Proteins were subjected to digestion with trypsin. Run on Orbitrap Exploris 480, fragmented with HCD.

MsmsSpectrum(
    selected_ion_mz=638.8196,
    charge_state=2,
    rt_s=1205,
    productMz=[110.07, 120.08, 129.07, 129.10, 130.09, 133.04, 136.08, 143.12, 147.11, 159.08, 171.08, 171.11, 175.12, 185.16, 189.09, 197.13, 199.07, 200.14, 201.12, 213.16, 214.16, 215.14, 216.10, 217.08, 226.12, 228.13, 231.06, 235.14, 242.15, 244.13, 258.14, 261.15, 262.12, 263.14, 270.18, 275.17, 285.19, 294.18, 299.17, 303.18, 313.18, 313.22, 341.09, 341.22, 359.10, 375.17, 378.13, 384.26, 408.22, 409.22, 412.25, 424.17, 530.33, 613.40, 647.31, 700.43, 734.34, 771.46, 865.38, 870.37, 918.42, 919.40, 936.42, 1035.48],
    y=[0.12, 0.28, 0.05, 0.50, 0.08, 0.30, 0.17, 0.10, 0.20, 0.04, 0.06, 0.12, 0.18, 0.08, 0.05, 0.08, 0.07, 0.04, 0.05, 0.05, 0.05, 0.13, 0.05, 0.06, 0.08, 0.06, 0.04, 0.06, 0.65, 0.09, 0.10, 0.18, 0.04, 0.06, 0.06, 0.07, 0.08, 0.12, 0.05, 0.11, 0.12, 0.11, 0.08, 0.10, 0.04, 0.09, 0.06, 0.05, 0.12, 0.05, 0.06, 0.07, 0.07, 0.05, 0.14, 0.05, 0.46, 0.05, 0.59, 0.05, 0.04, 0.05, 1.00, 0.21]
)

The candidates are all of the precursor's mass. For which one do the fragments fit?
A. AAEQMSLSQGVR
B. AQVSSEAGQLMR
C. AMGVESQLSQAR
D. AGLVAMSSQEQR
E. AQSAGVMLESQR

D
In terms of matched b and y ions, the counts are 1 for A, 2 for B, 1 for C, 11 for D and 2 for E.

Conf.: very high, 99%
Interpreted peaks:
b2 129.07
internal GL-CO 143.12
internal GL 171.11
y1 175.12
internal LV-CO 185.16
internal LV 213.16
a3 214.16
internal SQ 216.10
b3 242.15
internal GLV 270.18
y2 303.18
a4 313.22
b4 341.22
a5 384.26
b5 412.25
y5 647.31
y6 734.34
y7 865.38
y8-H2O 918.42
y8-NH3 919.40
y8 936.42
y9 1035.48